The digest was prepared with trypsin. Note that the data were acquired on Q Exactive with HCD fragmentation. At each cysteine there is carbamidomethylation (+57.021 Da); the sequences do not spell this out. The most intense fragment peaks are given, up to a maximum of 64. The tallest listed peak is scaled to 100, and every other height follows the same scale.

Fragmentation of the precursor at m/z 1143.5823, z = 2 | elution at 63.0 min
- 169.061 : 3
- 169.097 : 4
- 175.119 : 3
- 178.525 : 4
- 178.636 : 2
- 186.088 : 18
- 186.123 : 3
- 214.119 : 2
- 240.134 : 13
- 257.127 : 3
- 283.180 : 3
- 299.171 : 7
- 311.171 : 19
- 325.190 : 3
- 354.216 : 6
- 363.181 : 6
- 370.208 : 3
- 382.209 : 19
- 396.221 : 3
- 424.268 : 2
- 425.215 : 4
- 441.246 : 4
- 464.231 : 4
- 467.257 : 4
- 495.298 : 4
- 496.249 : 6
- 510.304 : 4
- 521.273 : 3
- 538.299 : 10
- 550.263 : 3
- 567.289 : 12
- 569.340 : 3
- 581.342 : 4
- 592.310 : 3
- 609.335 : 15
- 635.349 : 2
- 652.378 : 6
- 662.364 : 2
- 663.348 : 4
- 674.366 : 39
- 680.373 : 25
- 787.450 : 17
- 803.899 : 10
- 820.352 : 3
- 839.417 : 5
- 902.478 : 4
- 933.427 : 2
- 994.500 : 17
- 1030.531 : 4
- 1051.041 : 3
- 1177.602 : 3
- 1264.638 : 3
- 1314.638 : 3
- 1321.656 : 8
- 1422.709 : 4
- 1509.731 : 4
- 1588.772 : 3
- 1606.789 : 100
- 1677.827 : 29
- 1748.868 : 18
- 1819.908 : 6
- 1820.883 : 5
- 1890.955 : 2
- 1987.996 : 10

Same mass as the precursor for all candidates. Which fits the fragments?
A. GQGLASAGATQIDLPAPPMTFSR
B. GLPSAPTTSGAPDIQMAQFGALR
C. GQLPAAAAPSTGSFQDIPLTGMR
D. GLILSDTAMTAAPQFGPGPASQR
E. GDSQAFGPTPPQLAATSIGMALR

Select C (GQLPAAAAPSTGSFQDIPLTGMR). A count of matched b and y ions gives 3 for A, 1 for B, 28 for C, 2 for D and 1 for E.

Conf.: confident, 99%
Marked peaks:
- 175.12: y1
- 363.18: y3
- 464.23: y4
- 674.37: y6
- 787.45: y7
- 902.48: y8
- 1030.53: y9
- 1177.60: y10
- 1264.64: y11
- 1321.66: y12
- 1422.71: y13
- 1509.73: y14
- 1606.79: y15
- 803.90: y15^2
- 1677.83: y16
- 839.42: y16^2
- 1748.87: y17
- 1819.91: y18
- 1988.00: y20
- 994.50: y20^2
- 1051.04: y21^2
- 186.09: b2
- 299.17: b3
- 396.22: b4
- 467.26: b5
- 538.30: b6
- 609.34: b7
- 680.37: b8
- 1588.77: y15-H2O
- 169.06: b2-NH3
- 521.27: b6-NH3
- 592.31: b7-NH3
- 662.36: b8-H2O
- 663.35: b8-NH3
- 510.30: a6
- 581.34: a7
- 652.38: a8
- 169.10: PA internal
- 214.12: AAA internal
- 240.13: PAA internal
- 311.17: PAAA internal
- 382.21: PAAAA internal